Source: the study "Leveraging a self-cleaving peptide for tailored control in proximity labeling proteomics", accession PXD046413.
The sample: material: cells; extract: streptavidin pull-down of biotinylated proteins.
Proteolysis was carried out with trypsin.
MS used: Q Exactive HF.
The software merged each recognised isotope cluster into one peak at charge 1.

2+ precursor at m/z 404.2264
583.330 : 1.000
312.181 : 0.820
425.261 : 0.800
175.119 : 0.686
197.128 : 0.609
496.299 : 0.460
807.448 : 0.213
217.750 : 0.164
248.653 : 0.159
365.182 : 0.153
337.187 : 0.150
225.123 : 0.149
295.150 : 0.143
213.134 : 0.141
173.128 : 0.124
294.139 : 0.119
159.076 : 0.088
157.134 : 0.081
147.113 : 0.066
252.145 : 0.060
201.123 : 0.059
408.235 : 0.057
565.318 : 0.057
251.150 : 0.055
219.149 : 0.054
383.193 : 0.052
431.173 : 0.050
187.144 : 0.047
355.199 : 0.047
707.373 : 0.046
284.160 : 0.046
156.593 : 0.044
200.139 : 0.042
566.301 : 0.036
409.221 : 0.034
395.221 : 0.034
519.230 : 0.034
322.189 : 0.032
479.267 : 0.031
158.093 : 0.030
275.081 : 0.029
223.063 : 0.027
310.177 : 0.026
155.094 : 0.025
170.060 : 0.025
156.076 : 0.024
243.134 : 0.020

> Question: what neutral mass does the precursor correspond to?
Mass (neutral) 806.438 Da, computed as (m/z − 1.00728) × 2.

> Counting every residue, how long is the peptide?
7 residues in total.

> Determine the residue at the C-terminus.
Arginine, written R.

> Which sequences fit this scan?
(-17.03)-QLSALHR (prob. 99%)

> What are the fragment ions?
y1-NH3 158.093
int. SA 159.076
int. LS-CO 173.128
y1 175.119
a2 197.128
int. LS 201.123
b2 225.123
y4++ 248.653
int. LH 251.150
a3 284.160
y2-NH3 295.150
y2 312.181
int. ALH 322.189
a4 355.199
b4-H2O 365.182
b4 383.193
p-H2O++ 395.221
y3-NH3 408.235
int. SALH 409.221
y3 425.261
y4-NH3 479.267
y4 496.299
y5-H2O 565.318
y5-NH3 566.301
y5 583.330
p 807.448

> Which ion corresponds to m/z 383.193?
The peak at m/z 383.193 is assigned to b4, which represents the first 4 residues (QLSA), charge 1+.

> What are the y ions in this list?
y1, y2, y3, y4 and y5.

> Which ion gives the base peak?
The ion y5 gives the peak at m/z 583.330; it corresponds to the last 5 residues (SALHR), charge 1+.